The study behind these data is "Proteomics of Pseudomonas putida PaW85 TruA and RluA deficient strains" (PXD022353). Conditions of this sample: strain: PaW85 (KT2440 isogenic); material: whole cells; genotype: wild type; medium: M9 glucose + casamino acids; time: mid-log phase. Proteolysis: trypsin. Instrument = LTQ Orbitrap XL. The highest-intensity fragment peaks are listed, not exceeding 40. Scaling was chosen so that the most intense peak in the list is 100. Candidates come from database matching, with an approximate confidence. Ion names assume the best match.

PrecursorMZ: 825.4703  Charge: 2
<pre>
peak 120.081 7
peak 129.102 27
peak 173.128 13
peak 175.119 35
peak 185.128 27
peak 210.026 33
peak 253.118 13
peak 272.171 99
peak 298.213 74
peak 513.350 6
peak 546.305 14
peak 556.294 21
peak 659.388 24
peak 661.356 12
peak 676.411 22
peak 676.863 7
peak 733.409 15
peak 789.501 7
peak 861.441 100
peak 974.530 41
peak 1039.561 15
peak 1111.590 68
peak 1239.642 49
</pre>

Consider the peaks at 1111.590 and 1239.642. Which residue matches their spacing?
The gap amounts to 128.052; the matching residue is glutamine (Q) at residue mass 128.059.

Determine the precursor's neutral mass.
Evaluating 2 × (m/z − 1.00728) gives 1648.926 Da.

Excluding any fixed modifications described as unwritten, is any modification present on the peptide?
No, there is none to report.

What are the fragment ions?
| m/z | ion |
|---|---|
| 175.12 | y1 +R |
| 661.36 | y6 |
| 861.44 | y8 +AE |
| 974.53 | y9 +I |
| 1111.59 | y10 +H |
| 556.29 | y10 2+ |
| 1239.64 | y11 +Q |
| 676.86 | y12 2+ +L |
| 733.41 | y13 2+ +L |
| 185.13 | b2 +IA |
| 298.21 | b3 +L |
| 676.41 | b6 +LQH |
| 789.50 | b7 +I |
| 659.39 | b6-NH3 |

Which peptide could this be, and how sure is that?
IALLQHIAEQGSITR
Confidence: firm
Competing matches: nothing close

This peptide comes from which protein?
Molybdate transport regulator (modR, Q88QX4), residues 18 to 32.